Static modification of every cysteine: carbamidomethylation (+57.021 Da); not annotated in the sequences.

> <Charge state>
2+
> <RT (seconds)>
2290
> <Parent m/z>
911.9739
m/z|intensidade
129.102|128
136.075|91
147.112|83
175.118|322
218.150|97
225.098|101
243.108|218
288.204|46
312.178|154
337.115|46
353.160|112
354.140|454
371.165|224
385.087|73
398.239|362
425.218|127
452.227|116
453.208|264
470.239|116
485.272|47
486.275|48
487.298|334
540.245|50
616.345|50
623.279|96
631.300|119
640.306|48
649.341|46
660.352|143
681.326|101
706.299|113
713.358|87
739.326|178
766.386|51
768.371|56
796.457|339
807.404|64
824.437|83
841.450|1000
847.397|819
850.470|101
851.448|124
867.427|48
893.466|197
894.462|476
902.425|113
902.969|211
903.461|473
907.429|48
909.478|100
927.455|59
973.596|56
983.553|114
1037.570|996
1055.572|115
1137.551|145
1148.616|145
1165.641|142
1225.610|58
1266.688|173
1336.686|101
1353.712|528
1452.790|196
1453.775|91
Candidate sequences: {"QNQVSTQPVPQEPSRK": "99%"}
Mods: none; Elemental formula: C76H127N25O27; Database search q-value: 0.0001; Order taken from the database: Q1-N2, P8-V9, P10-Q11, P13-R15
What each peak is: 129.102 -> y1-H2O; 147.112 -> y1; 225.098 -> b2-H2O; 243.108 -> b2; 353.160 -> b3-H2O; 354.140 -> b3-NH3; 371.165 -> b3; 452.227 -> b4-H2O; 453.208 -> b4-NH3; 470.239 -> b4; 487.298 -> y4; 540.245 -> b5-NH3; 616.345 -> y5; 640.306 -> b6-H2O; 768.371 -> b7-H2O; 824.437 -> y7-NH3; 841.450 -> y7; 902.969 -> p-H2O++; 903.461 -> p-NH3++; 1037.570 -> y9; 1148.616 -> y10-NH3; 1165.641 -> y10; 1266.688 -> y11; 1336.686 -> y12-NH3; 1353.712 -> y12; 1452.790 -> y13

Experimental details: Sample source (organism): Mus musculus. The sample: genotype: wild type. Enzyme: trypsin. Fragmentation was carried out by HCD, with Q Exactive Plus as the instrument.